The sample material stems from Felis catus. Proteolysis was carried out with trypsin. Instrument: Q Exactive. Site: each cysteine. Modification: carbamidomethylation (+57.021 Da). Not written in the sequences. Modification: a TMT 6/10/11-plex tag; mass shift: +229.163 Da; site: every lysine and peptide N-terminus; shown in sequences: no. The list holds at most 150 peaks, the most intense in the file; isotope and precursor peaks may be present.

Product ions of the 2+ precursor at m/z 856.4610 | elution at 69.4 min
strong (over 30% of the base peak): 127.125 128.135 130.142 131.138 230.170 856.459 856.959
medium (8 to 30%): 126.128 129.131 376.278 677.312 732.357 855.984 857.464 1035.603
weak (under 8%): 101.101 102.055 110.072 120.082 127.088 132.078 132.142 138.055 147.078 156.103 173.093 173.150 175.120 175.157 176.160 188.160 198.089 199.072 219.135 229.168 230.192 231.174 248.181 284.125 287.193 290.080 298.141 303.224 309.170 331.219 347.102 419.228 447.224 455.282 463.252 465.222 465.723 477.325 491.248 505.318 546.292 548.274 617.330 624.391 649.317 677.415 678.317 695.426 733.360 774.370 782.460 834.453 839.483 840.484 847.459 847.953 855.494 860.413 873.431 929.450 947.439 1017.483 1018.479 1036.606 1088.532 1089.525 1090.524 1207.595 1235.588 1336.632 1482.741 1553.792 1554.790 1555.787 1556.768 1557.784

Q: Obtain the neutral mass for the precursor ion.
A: 1710.907 Da, which is the difference m/z − 1.00728 multiplied by 2.

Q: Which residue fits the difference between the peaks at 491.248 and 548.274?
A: The step is 57.026; glycine (G) has residue mass 57.021 and matches it.

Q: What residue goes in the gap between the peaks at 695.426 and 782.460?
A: The interval measures 87.034 and matches serine (S), residue mass 87.032.

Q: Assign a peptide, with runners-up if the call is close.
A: TCGEPVGSAFTK (very strong, 99%)

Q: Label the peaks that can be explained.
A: 102.055 (immonium E), 120.082 (immonium F), 126.128 (reporter), 127.125 (reporter), 128.135 (reporter), 129.131 (reporter), 130.142 (reporter), 131.138 (reporter), 132.142 (reporter iso1), 230.170 (cleaved tag), 231.174 (cleaved tag iso1), 284.125 (internal-GEP), 303.224 (a1), 331.219 (b1), 347.102 (internal-CGE), 376.278 (y1), 463.252 (a2), 477.325 (y2), 491.248 (b2), 548.274 (b3), 624.391 (y3), 649.317 (a4), 677.312 (b4), 677.415 (y4-H2O), 678.317 (b4 iso1), 695.426 (y4), 774.370 (b5), 782.460 (y5), 839.483 (y6), 840.484 (y6 iso1), 847.459 (parent-H2O++), 847.953 (parent-H2O++ iso1), 856.459 (parent++), 856.959 (parent++ iso1), 857.464 (parent++ iso2), 873.431 (b6), 1017.483 (b8), 1018.479 (b8 iso1), 1035.603 (y8), 1036.606 (y8 iso1), 1088.532 (b9), 1207.595 (a10), 1235.588 (b10), 1336.632 (b11)

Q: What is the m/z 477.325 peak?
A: It is y2 at m/z 477.325: the last 2 residues (TK), charge 1+.

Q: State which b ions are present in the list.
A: b1, b2, b3, b4, b5, b6, b8, b9, b10 and b11.